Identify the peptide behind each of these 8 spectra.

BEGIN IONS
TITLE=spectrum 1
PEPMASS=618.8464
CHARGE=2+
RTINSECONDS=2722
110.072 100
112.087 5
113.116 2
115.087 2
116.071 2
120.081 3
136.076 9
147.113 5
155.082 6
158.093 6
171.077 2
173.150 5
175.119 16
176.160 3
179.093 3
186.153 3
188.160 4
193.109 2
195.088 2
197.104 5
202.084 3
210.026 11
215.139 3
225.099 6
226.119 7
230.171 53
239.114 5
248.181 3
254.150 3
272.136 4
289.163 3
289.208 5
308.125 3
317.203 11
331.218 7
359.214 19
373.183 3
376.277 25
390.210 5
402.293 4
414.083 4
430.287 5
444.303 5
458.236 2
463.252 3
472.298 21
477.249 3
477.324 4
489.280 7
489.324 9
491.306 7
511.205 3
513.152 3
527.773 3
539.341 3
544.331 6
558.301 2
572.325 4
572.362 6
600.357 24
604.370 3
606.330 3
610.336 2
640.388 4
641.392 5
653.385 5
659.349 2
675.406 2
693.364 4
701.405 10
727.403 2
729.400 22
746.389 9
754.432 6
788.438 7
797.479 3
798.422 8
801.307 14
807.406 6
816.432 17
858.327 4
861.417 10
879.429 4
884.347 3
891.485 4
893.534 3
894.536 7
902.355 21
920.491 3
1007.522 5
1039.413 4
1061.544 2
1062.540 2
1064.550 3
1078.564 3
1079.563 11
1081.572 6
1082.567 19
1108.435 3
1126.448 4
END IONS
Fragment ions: 230.171 = intact tag, 289.208 = a1+, 317.203 = b1+, 376.277 = y1+, 402.293 = a2+, 430.287 = b2+, 491.306 = y2+, 544.331 = b3+, 606.330 = y3+, 610.336 = precursor-NH3++, 693.364 = y4+, 746.389 = b5+, 807.406 = y5+, 861.417 = b6+, 920.491 = y6+
Best match: (tmt)-SINSDDK(tmt)
Match probability: 0.90

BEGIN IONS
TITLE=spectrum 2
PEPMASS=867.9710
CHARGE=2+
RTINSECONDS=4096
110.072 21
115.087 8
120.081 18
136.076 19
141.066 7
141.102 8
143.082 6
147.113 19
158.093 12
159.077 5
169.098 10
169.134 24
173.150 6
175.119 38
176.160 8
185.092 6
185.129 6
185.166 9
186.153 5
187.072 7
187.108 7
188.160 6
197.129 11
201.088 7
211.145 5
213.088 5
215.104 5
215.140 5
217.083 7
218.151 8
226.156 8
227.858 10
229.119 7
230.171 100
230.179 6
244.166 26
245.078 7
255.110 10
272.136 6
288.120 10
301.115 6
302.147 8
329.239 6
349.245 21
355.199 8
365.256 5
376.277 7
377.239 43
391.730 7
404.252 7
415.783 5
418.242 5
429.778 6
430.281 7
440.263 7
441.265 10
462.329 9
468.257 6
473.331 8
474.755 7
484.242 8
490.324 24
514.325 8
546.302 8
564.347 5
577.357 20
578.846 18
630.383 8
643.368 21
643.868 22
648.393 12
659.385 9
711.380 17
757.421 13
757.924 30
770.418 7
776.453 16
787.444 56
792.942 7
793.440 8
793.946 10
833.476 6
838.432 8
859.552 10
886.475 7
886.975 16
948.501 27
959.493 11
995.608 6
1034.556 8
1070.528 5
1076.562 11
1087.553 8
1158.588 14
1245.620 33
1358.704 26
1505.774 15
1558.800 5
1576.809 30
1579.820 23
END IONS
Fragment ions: 120.081 = F immonium, 158.093 = y1-NH3+, 175.119 = y1+, 230.171 = intact tag, 301.115 = int(QGD), 302.147 = y3-NH3+, 349.245 = a1+, 377.239 = b1+, 418.242 = y4+, 462.329 = a2+, 490.324 = b2+, 546.302 = y6+, 577.357 = b3+, 630.383 = b4-H2O+, 648.393 = b4+, 659.385 = y7+, 770.418 = y8-NH3+, 776.453 = b5+, 787.444 = y8+, 833.476 = b6+, 948.501 = b7+, 959.493 = y10+, 1070.528 = y11-NH3+, 1076.562 = b8+, 1087.553 = y11+, 1158.588 = y12+, 1245.620 = y13+, 1358.704 = y14+
Best match: (tmt)-FLSAQGDQLGAVGSR
Match probability: 0.99

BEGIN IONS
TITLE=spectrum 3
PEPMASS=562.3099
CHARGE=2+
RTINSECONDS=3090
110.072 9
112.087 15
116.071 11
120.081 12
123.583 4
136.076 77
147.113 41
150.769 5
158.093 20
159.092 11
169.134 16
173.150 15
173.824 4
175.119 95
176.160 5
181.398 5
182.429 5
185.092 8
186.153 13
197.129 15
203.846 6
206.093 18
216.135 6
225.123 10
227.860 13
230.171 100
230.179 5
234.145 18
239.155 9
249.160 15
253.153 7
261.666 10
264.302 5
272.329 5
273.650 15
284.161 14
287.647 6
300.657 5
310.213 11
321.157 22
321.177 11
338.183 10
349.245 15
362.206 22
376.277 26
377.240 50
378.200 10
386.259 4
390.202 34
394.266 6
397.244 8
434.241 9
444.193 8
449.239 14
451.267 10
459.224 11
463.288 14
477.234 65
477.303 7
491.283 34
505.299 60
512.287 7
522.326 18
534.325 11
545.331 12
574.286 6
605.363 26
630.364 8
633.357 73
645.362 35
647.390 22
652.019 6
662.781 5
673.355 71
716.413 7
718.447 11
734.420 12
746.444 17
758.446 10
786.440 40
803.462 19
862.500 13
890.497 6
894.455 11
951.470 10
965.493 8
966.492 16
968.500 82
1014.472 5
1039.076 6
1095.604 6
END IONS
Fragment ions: 112.087 = R-NH3 immonium, 136.076 = Y immonium, 158.093 = y1-NH3+, 175.119 = y1+, 230.171 = intact tag, 284.161 = int(SPV), 310.213 = int(PVL), 321.157 = y2-NH3+, 338.183 = y2+, 362.206 = a1+, 390.202 = b1+, 397.244 = int(SPVL), 434.241 = y3-NH3+, 449.239 = a2+, 451.267 = y3+, 459.224 = b2-H2O+, 477.234 = b2+, 574.286 = b3+, 630.364 = y5-NH3+, 645.362 = a4+, 647.390 = y5+, 673.355 = b4+, 716.413 = y6-H2O+, 734.420 = y6+, 758.446 = a5+, 786.440 = b5+
Best match: (tmt)-C(cam)SPVLYR
Match probability: 0.99

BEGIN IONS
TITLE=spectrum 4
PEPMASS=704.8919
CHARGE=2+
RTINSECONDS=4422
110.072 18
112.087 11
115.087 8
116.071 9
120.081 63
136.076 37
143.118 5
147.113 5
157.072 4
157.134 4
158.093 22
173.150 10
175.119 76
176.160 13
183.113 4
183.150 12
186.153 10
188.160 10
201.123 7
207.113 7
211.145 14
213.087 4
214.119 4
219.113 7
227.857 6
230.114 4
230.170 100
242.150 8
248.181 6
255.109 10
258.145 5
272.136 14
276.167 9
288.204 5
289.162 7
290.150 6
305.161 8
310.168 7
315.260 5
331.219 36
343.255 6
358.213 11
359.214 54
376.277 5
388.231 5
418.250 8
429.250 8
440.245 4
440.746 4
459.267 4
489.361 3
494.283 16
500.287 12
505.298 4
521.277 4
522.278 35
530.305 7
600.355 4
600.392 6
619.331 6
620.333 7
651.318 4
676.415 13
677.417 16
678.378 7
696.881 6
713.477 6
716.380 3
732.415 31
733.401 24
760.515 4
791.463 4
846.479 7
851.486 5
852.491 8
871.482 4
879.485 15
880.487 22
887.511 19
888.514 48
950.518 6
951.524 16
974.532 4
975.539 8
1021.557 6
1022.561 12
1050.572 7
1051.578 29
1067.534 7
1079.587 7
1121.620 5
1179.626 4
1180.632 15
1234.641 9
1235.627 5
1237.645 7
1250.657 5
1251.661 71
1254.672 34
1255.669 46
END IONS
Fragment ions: 112.087 = R-NH3 immonium, 120.081 = F immonium, 136.076 = Y immonium, 158.093 = y1-NH3+, 175.119 = y1+, 230.170 = intact tag, 242.150 = int(AAV), 272.136 = y2-NH3+, 289.162 = y2+, 290.150 = int(FAA), 331.219 = a1+, 358.213 = int(PLF), 359.214 = b1+, 388.231 = y3+, 429.250 = int(PLFA), 459.267 = y4+, 494.283 = a2+, 500.287 = int(PLFAA), 521.277 = int(YPLF), 522.278 = b2+, 530.305 = y5+, 619.331 = b3+, 732.415 = b4+, 851.486 = a5+, 879.485 = b5+, 887.511 = y8+, 950.518 = b6+, 1021.557 = b7+, 1050.572 = y9+
Best match: (tmt)-EYPLFAAVNR
Match probability: 0.99

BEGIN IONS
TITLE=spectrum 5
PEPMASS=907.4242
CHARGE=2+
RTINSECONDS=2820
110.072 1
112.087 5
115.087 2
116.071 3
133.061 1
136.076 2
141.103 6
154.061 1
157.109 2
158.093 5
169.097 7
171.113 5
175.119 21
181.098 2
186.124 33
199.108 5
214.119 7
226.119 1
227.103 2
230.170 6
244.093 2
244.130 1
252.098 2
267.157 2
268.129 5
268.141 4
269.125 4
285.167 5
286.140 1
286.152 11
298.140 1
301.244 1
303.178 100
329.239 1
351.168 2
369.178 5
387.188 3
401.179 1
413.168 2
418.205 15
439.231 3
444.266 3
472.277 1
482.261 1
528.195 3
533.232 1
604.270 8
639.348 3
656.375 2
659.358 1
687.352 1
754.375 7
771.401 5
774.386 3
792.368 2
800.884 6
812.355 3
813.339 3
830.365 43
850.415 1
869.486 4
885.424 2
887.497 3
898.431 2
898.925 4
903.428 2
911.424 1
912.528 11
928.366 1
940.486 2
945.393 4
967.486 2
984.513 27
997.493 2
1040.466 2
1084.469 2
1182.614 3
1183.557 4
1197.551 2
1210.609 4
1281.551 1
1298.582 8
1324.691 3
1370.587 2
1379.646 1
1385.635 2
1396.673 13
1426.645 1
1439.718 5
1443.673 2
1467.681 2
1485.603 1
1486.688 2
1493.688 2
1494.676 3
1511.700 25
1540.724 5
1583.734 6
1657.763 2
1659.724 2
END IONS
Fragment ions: 112.087 = R-NH3 immonium, 136.076 = Y immonium, 157.109 = y1-H2O+, 158.093 = y1-NH3+, 175.119 = y1+, 230.170 = intact tag, 301.244 = a1+, 329.239 = b1+, 439.231 = y3+, 444.266 = b2+, 659.358 = b4+, 774.386 = b5+, 792.368 = y6-H2O+, 885.424 = b6-H2O+, 903.428 = b6+, 911.424 = y7+, 1040.466 = y8+, 1370.587 = y11+, 1485.603 = y12+
Best match: (tmt)-VDSQDETQQDTYR
Match probability: 0.90

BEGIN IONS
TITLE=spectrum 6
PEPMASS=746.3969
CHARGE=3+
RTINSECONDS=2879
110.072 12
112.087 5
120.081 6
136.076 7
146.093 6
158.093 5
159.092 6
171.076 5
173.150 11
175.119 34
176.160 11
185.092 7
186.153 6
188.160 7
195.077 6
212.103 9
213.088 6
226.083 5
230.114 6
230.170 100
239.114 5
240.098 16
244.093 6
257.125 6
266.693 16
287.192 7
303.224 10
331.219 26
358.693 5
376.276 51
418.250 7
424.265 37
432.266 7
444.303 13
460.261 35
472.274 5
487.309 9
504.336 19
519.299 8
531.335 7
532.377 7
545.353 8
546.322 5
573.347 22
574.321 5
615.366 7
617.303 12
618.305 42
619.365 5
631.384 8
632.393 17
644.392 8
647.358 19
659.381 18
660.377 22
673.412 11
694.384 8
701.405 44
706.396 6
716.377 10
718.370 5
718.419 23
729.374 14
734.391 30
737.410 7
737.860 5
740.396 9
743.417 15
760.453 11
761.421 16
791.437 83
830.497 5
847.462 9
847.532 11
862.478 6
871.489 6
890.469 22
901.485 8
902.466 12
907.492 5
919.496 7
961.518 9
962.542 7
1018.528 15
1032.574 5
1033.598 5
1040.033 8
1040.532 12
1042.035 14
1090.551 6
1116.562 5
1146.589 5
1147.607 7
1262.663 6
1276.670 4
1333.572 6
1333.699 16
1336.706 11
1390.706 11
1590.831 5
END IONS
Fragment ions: 112.087 = R-NH3 immonium, 158.093 = y1-NH3+, 175.119 = y1+, 230.170 = intact tag, 266.693 = y2++, 303.224 = a1+, 331.219 = b1+, 418.250 = b2+, 424.265 = y5++, 519.299 = b3+, 532.377 = y2+, 574.321 = y8++, 619.365 = a4+, 644.392 = y3-NH3+, 647.358 = b4+, 673.412 = int(SVEK(tmt)), 706.396 = a5+, 716.377 = b5-H2O+, 734.391 = b5+, 740.396 = precursor-H2O+++, 830.497 = y5-NH3+, 961.518 = b7+, 962.542 = y6+, 1090.551 = b8+, 1276.670 = y9+, 1390.706 = y10+, 1590.831 = y12+
Best match: (tmt)-TSTQSINENADSVEK(tmt)R
Match probability: 0.99

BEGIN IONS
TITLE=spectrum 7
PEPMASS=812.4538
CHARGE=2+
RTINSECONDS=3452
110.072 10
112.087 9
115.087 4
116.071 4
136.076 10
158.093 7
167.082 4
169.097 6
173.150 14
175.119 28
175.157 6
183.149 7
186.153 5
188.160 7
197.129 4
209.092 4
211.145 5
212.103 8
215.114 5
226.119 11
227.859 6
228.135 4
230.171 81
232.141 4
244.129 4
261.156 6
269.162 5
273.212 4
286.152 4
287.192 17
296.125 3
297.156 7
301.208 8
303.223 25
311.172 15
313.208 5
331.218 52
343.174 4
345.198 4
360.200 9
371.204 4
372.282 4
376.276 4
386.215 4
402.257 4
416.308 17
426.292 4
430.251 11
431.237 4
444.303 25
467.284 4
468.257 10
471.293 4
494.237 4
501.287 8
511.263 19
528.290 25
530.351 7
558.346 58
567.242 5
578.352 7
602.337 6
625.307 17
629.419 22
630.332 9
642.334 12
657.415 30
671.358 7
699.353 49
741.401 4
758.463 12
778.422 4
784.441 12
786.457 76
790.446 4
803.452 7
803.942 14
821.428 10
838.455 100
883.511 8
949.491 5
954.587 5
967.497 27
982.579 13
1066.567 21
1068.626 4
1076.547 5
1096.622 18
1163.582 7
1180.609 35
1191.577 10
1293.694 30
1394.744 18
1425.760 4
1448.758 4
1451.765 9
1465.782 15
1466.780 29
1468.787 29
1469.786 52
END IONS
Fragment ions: 112.087 = R-NH3 immonium, 158.093 = y1-NH3+, 169.097 = int(PA), 175.119 = y1+, 197.129 = int(PV), 212.103 = int(NP), 215.114 = y2-NH3+, 226.119 = int(PAG), 228.135 = int(IN), 230.171 = intact tag, 232.141 = y2+, 286.152 = y3-NH3+, 297.156 = int(PAGA), 303.223 = a1+, 311.172 = int(PVN), 331.218 = b1+, 343.174 = y4-NH3+, 360.200 = y4+, 371.204 = y8++, 416.308 = a2+, 426.292 = b2-H2O+, 431.237 = y5+, 444.303 = b2+, 511.263 = y6-NH3+, 528.290 = y6+, 530.351 = a3+, 558.346 = b3+, 625.307 = y7-NH3+, 629.419 = a4+, 642.334 = y7+, 657.415 = b4+, 741.401 = y8+, 758.463 = a5+, 786.457 = b5+, 803.452 = precursor-H2O++, 803.942 = precursor-NH3++, 821.428 = y9-NH3+, 838.455 = y9+, 883.511 = b6+, 949.491 = y10-H2O+, 954.587 = a7+, 967.497 = y10+, 982.579 = b7+, 1066.567 = y11+, 1068.626 = a8+, 1096.622 = b8+, 1163.582 = y12-NH3+, 1180.609 = y12+, 1293.694 = y13+
Best match: (tmt)-TINVEPVNPAGAGR
Match probability: 0.99

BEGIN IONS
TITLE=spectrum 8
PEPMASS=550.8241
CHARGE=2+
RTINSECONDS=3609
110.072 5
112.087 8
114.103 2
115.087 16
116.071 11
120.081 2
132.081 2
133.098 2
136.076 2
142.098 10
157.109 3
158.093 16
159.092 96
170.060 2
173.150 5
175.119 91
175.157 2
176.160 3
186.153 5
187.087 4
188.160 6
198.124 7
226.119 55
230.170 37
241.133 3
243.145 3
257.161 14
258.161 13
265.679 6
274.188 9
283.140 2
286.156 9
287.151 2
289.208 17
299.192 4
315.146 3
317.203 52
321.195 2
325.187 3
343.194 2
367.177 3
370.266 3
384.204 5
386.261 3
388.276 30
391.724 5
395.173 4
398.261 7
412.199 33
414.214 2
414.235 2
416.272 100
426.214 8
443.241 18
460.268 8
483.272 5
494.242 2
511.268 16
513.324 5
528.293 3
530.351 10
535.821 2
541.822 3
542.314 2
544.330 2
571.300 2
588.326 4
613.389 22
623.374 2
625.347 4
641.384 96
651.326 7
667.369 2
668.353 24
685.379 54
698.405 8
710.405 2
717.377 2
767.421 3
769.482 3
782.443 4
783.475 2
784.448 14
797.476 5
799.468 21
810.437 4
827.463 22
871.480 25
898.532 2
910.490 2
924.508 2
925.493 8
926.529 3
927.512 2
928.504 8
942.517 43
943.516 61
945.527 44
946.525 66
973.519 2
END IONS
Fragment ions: 112.087 = R-NH3 immonium, 157.109 = y1-H2O+, 158.093 = y1-NH3+, 159.092 = W immonium, 175.119 = y1+, 198.124 = int(PQ-CO), 226.119 = int(PQ), 230.170 = intact tag, 257.161 = y2-NH3+, 274.188 = y2+, 286.156 = y4-NH3++, 287.151 = int(QW-CO), 289.208 = a1+, 315.146 = int(QW), 317.203 = b1+, 325.187 = int(VPQ), 343.194 = y5++, 388.276 = a2+, 398.261 = b2-H2O+, 412.199 = int(PQW), 414.214 = int(QWV), 416.272 = b2+, 443.241 = y3-NH3+, 460.268 = y3+, 511.268 = int(VPQW), 513.324 = b3+, 541.822 = precursor-H2O++, 542.314 = precursor-NH3++, 571.300 = y4-NH3+, 588.326 = y4+, 613.389 = a4+, 623.374 = b4-H2O+, 641.384 = b4+, 668.353 = y5-NH3+, 685.379 = y5+, 767.421 = y6-NH3+, 784.448 = y6+, 799.468 = a5+, 810.437 = b5-NH3+, 827.463 = b5+, 898.532 = a6+, 926.529 = b6+
Best match: (tmt)-SVPQWVR
Match probability: 0.99

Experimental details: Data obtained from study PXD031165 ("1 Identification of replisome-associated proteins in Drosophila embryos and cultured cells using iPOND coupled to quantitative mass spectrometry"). The sample comes from Drosophila melanogaster. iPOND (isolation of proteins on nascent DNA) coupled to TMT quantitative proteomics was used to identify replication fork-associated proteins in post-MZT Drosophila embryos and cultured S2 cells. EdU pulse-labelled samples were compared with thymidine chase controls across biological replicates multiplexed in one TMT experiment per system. Experimental condition: extract: iPOND streptavidin pull-down of EdU-labelled nascent chromatin; multiplexed conditions: EdU pulse and thymidine chase replicates. The proteins were cleaved with trypsin. The data were collected using HCD fragmentation.